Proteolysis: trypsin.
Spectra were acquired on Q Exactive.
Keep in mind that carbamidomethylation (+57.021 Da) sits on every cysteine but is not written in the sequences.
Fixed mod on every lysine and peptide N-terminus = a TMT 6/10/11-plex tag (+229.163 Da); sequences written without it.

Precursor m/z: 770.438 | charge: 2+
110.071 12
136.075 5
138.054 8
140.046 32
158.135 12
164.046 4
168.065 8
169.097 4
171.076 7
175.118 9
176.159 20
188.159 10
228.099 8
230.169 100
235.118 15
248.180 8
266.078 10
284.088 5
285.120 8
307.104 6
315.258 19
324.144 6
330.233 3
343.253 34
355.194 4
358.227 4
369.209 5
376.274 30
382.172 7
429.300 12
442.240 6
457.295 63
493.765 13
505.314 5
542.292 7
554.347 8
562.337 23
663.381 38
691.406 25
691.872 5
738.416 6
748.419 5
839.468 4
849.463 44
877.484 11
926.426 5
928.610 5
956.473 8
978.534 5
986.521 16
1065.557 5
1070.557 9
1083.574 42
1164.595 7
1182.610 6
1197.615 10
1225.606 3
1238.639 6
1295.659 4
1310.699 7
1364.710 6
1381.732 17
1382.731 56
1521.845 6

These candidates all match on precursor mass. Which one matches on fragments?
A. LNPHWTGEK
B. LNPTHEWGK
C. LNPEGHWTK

A. Matching the b and y ions to the spectrum gives 17 for A, 11 for B and 11 for C.

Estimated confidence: 99%
Peak annotations:
230.169 whole tag
457.295 b2
849.463 y5
1083.574 y7
663.381 y4
343.253 b1
376.274 y1
691.406 b4
562.337 y3
315.258 a1
986.521 y6
235.118 int. PH
493.765 y6^2
429.300 a2
110.071 immonium H
877.484 b5
1197.615 y8
554.347 b3
542.292 y7^2
1164.595 b8
324.144 int. HW
978.534 b6
505.314 y2
1065.557 y7-H2O